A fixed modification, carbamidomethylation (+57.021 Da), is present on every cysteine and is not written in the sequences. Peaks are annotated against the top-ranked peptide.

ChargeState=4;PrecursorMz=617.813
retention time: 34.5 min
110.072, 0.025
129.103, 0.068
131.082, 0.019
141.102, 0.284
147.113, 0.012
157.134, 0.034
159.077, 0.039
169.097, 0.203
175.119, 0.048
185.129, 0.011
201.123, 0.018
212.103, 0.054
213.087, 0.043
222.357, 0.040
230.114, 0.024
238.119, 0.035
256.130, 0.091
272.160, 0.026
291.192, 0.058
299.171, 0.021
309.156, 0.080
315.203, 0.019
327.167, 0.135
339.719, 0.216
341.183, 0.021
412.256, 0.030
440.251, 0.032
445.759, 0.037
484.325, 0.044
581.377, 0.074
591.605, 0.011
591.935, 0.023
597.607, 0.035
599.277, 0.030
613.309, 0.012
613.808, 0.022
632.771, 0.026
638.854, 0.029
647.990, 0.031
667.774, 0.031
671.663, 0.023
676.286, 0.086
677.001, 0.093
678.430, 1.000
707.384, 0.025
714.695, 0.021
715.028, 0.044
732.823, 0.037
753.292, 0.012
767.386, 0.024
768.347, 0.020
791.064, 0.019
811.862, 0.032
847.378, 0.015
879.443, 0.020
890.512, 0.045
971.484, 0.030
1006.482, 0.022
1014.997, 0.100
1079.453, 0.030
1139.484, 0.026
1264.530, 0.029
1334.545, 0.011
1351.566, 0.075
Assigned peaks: 175.119 = y1, 484.325 = y4, 581.377 = y5, 291.192 = y5(2+), 678.430 = y6, 339.719 = y6(2+), 890.512 = y8, 445.759 = y8(2+), 638.854 = y12(2+), 707.384 = y13(2+), 971.484 = y18(2+), 647.990 = y18(3+), 1014.997 = y19(2+), 677.001 = y19(3+), 714.695 = y20(3+), 767.386 = y22(3+), 791.064 = y23(3+), 169.097 = b2, 256.130 = b3, 327.167 = b4, 440.251 = b5, 597.607 = b18(3+), 1006.482 = y19-17(2+), 238.119 = b3-18, 309.156 = b4-18, 141.102 = a2, 299.171 = a4, 412.256 = a5, 613.309 = prec-18(4+), 131.082 = int. AS-28, 157.134 = int. AI-28, 159.077 = int. AS, 185.129 = int. AI, 201.123 = int. IS, 212.103 = int. ASA-18, 213.087 = int. PD, 230.114 = int. ASA, 272.160 = int. SAI, 341.183 = int. KPD, 110.072 = immonium H, 715.028 = y20(3+) M+1
Interpretation: PASAISGQNNN(deam)HSGNKPDPPPVLR - 0.30; alternatively PASAISGQN(deam)NNHSGNKPDPPPVLR - 0.25; alternatively PASAISGQNN(deam)NHSGNKPDPPPVLR - 0.25; alternatively PASAISGQ(deam)NNNHSGNKPDPPPVLR - 0.20

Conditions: Sample origin: Homo sapiens. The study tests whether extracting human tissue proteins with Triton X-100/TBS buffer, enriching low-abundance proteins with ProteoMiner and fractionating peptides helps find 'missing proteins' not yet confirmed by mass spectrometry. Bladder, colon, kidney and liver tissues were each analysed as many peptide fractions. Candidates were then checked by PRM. Digestion protease: trypsin. Dissociation method: HCD.